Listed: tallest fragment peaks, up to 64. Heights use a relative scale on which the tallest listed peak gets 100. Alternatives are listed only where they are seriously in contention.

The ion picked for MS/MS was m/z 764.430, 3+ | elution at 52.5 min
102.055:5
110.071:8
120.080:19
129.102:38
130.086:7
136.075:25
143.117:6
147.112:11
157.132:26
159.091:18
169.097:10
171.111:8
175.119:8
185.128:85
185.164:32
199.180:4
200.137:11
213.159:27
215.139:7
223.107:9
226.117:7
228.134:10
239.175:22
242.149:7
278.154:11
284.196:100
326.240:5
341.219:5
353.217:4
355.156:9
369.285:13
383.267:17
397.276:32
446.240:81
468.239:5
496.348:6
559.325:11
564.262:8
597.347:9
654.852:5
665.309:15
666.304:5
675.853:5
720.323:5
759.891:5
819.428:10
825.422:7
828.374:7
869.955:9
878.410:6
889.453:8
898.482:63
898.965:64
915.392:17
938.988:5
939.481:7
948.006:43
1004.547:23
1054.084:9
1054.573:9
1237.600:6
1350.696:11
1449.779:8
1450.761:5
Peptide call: IAVLVGTITDDLRVHEIPAMK
Confidence: near certain
Chemical formula: C102H175N27O30S; Calculated monoisotopic mass: 2290.2719 Da; Bonds covered: 13 of 20; Precursor neutral mass: 2290.268 Da
Fragment matches: b3 at 284.20, b2 at 185.13, y4 at 446.24, y16²⁺ at 898.48, y17²⁺ at 948.01, y1-H2O at 129.10, b4 at 397.28, VL-CO internal at 185.16, VL internal at 213.16, a2 at 157.13, y18²⁺ at 1004.55, AVLV internal at 383.27, a4 at 369.29, y5 at 559.33, y1 at 147.11, y2 at 278.15, PA internal at 169.10, y14²⁺ at 819.43, y19²⁺ at 1054.08, y15²⁺ at 869.96, y10²⁺ at 597.35, imm H at 110.07, AV internal at 171.11, y16-H2O²⁺ at 889.45, y17-NH3²⁺ at 939.48, TI internal at 215.14, y7 at 825.42, y1-NH3 at 130.09, AV-CO internal at 143.12, b5 at 496.35, imm E at 102.06, y17-H2O²⁺ at 938.99, y11²⁺ at 654.85
Probably mixed in: NIIHGSDGPETAKDEISLWFKPQELVSYTSNSEK [z=5] - b2 at 228.13, b3 at 341.22, y5 at 564.26, y6 at 665.31, y7 at 828.37

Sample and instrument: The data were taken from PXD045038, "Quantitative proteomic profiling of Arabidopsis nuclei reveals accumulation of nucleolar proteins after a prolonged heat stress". Sample origin: Arabidopsis thaliana. Recorded for this sample: strain: Col-0; material: seedling nuclei; time: 15-day-old seedlings; medium: MS medium with 1% sucrose; extract: nuclear protein extract. Cleavage enzyme: trypsin. The instrument in this experiment was Q Exactive Plus.